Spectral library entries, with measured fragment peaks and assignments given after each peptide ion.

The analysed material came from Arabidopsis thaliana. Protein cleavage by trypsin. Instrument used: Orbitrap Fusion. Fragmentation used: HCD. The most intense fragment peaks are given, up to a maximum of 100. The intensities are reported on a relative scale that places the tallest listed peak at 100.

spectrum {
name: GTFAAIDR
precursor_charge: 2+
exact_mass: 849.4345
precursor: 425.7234
m/z, int, ion
74.0597, 5, Imm-T
82.7063, 2, 
84.0441, 2, 
84.0806, 3, 
86.0596, 4, 
86.0961, 68, Imm-L/I
99.3237, 2, 
101.0705, 2, 
110.0706, 2, 
112.0867, 3, Imm-R-NH3
113.0705, 7, 
115.0866, 2, 
120.0708, 4, 
120.0805, 100, Imm-F
128.1065, 2, 
129.1018, 3, 
131.0814, 13, a(2)
136.0755, 6, 
141.0659, 5, b(2)-H2O
147.1129, 4, 
157.1327, 2, 
158.0559, 2, 
158.0924, 3, y(1)-NH3
159.0760, 6, b(2)
167.0801, 2, 
173.1284, 25, 
175.1188, 30, y(1)
181.2990, 2, 
181.6213, 4, 
181.6384, 4, 
187.1441, 5, 
191.1178, 11, int. FA-CO
199.1803, 20, 
201.1230, 4, 
207.1125, 5, 
212.1033, 3, 
219.1126, 9, int. FA
221.1274, 3, 
227.0807, 3, 
260.1398, 3, 
270.1254, 2, 
273.1194, 9, y(2)-NH3
288.1346, 15, b(3)-H2O
290.1469, 8, y(2)
297.1647, 2, 
298.1182, 2, 
359.1732, 2, b(4)-H2O
381.1747, 9, 
386.2047, 5, y(3)-NH3
388.2326, 2, 
398.2089, 4, 
403.2309, 15, y(3)
415.2295, 5, 
474.2672, 53, y(4)
498.6378, 2, 
545.3049, 53, y(5)
553.2239, 3, 
607.2298, 2, 
623.3046, 3, 
624.2629, 32, 
650.3296, 7, 
664.3557, 3, 
692.3733, 20, y(6)
737.3425, 18, 
751.4027, 2, 
}
Conf.: confident, 99%